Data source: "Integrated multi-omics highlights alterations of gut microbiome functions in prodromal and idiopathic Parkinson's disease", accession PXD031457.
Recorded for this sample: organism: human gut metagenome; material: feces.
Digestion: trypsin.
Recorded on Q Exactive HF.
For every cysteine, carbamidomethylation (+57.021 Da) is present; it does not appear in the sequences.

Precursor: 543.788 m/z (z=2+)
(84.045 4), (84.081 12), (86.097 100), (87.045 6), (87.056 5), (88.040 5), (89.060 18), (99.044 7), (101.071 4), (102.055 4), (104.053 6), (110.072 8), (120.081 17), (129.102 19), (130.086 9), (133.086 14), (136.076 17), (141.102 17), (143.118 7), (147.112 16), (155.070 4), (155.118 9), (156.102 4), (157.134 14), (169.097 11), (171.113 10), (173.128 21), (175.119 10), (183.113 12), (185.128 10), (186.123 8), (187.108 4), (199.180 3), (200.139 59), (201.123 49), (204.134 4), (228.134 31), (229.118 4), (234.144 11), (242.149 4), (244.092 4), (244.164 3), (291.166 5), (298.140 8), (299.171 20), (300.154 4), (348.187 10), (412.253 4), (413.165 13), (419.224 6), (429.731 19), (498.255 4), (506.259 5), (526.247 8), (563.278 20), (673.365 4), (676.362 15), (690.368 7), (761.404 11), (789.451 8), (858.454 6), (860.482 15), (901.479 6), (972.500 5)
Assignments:
147.112	y_1
234.144	y_2
690.368	y_6
761.404	y_7
858.454	y_8
429.731	y_8++
229.118	b_2
526.247	b_5
129.102	y_1-H2O
130.086	y_1-NH3
88.040	a_1
201.123	a_2
498.255	a_5
298.140	int(PAE)
413.165	int(PAED)
84.045	immonium E-H2O
84.081	immonium K-NH3
86.097	immonium L/I
102.055	immonium E
Candidate sequences:
1. DIPAEDIVSK [99%]
Modifications: none | Bonds covered: 6 of 9 | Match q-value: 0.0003